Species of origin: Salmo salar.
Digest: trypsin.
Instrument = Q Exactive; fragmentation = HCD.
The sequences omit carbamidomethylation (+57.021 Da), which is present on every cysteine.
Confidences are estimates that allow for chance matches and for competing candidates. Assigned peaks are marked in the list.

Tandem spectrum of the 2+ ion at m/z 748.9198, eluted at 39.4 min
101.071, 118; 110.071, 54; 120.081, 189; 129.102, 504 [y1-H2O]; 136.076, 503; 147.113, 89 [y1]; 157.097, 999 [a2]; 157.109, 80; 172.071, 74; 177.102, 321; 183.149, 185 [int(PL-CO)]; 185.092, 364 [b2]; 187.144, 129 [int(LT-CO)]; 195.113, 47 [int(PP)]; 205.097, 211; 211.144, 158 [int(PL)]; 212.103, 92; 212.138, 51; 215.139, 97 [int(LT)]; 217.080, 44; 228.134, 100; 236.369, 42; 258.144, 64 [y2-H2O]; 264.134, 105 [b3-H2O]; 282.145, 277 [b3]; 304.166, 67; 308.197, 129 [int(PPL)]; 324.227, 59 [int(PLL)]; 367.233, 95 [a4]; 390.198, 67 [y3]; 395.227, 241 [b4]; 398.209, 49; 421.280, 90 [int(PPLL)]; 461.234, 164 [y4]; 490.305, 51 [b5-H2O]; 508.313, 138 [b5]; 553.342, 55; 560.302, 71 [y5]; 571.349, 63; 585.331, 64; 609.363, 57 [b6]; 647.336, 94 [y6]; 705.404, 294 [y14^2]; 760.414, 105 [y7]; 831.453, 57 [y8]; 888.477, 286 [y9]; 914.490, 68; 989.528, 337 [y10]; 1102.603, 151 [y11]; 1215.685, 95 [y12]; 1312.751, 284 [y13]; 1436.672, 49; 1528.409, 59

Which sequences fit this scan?
SPPLLTGALSVANEK (99%)

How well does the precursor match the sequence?
The m/z should be 748.9196 in theory, so the error is +0.3 ppm.

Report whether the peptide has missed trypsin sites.
None were missed.

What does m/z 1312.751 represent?
Ion: y13. m/z: 1312.751. Corresponds to the last 13 residues (PLLTGALSVANEK), charge 1+.

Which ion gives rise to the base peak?
At m/z 157.097 the ion is a2, which denotes the first 2 residues (SP), charge 1+, minus CO.